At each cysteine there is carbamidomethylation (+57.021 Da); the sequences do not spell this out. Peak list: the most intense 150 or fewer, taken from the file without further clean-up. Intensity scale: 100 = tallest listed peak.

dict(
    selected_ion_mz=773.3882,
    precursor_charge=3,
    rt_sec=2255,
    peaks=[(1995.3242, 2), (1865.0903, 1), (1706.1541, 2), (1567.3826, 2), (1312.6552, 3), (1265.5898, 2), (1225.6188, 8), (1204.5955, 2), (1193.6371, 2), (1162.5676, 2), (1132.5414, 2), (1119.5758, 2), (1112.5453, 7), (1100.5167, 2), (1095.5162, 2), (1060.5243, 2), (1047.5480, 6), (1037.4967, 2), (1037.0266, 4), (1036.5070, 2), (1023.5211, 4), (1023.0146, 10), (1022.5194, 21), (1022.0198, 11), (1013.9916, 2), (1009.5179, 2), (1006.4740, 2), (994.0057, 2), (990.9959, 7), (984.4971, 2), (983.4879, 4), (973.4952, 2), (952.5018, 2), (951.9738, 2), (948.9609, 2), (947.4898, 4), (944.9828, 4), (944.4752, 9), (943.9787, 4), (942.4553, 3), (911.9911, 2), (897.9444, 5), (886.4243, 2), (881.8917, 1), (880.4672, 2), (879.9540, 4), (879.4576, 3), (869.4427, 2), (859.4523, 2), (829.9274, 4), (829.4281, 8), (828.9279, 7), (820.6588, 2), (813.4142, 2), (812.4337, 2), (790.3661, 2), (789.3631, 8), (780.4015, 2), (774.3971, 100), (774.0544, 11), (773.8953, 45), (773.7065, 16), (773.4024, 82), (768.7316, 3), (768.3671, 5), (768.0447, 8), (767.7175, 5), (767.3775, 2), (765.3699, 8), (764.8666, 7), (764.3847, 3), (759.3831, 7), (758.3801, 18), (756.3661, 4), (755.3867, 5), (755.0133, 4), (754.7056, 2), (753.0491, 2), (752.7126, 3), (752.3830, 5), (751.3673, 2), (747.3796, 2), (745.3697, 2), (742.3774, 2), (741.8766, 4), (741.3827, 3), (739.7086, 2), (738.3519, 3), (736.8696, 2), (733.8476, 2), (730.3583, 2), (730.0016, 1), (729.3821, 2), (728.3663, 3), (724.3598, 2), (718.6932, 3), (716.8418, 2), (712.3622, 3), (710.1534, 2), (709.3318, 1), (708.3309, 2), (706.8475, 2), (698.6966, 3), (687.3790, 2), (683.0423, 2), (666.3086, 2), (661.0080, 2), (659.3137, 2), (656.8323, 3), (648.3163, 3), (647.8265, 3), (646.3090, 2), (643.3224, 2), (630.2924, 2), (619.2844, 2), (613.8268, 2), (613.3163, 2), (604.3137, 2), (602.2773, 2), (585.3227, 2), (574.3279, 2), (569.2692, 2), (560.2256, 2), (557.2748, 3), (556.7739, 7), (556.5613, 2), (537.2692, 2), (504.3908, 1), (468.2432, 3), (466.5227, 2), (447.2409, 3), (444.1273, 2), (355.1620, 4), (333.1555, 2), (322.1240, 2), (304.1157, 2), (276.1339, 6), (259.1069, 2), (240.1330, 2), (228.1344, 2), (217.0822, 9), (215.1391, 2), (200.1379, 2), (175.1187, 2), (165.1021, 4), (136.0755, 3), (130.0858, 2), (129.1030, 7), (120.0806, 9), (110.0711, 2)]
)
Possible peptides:
1. FQGVETPSQNRYVGYFAQVK: 0.90
Modified residues: none
Chemical formula: C106H156N28O31
Theoretical neutral mass: 2317.1491 Da
Share of listed intensity explained: 18%
Cleavages seen: 7 of 19
Neutral mass: 2317.143 Da
Peak labels: 120.08: imm F; 129.10: y1-18; 130.09: y1-17; 136.08: imm Y; 259.11: b2-17; 276.13: b2; 333.16: b3; 728.37: y12-17^2; 767.72: prec-17^3; 780.40: y13^2; 812.43: y7; 828.93: y14^2; 829.43: y14^2 13C; 829.93: y14^2 13C2; 879.46: y15^2; 879.95: y15^2 13C; 943.98: y16^2; 944.48: y16^2 13C; 944.98: y16^2 13C2; 1022.02: y18^2; 1022.52: y18^2 13C; 1023.01: y18^2 13C2; 1023.52: y18^2 13C3

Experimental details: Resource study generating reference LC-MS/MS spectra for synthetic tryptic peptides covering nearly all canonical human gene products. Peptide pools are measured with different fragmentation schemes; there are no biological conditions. Conditions of this sample: run type: standard. Fragmentation | HCD. Source: synthetic peptides.